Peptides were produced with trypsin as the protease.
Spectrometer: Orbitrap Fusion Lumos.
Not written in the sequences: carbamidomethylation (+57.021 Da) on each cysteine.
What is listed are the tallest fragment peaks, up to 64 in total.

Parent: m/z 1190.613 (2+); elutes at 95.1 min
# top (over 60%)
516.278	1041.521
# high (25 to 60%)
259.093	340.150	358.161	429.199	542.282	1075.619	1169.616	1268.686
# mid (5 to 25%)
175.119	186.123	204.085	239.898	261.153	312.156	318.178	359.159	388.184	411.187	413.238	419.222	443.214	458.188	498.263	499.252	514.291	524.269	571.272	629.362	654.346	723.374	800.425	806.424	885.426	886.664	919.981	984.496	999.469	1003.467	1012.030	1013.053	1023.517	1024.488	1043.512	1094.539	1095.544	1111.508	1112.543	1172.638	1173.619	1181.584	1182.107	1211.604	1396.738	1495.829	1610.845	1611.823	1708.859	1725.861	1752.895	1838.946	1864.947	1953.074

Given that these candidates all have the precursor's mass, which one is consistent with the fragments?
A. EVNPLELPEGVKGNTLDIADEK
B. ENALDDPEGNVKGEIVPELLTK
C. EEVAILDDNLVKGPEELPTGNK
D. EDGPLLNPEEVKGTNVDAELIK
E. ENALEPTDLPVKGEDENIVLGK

(C)
Matched b and y ions per candidate: 0 for A, 0 for B, 25 for C, 0 for D and 1 for E.

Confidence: very strong
Identified fragments:
  261.153 y2
  318.178 y3
  419.222 y4
  516.278 y5
  629.362 y6
  984.496 y9
  1041.521 y10
  1169.616 y11
  1268.686 y12
  1495.829 y14
  1610.845 y15
  1725.861 y16
  1838.946 y17
  919.981 y17^2
  1012.030 y19^2
  259.093 b2
  358.161 b3
  429.199 b4
  542.282 b5
  885.426 b8
  999.469 b9
  1112.543 b10
  1211.604 b11
  1396.738 b13
  1864.947 b17
  498.263 y5-H2O
  499.252 y5-NH3
  1023.517 y10-H2O
  1024.488 y10-NH3
  1708.859 y16-NH3
  340.150 b3-H2O
  411.187 b4-H2O
  524.269 b5-H2O
  1094.539 b10-H2O
  514.291 a5
  1182.107 prec-NH3^2
  186.123 int(KG)
  413.238 int(EVAI)
  458.188 int(LDDN)
  1095.544 b10-H2O+i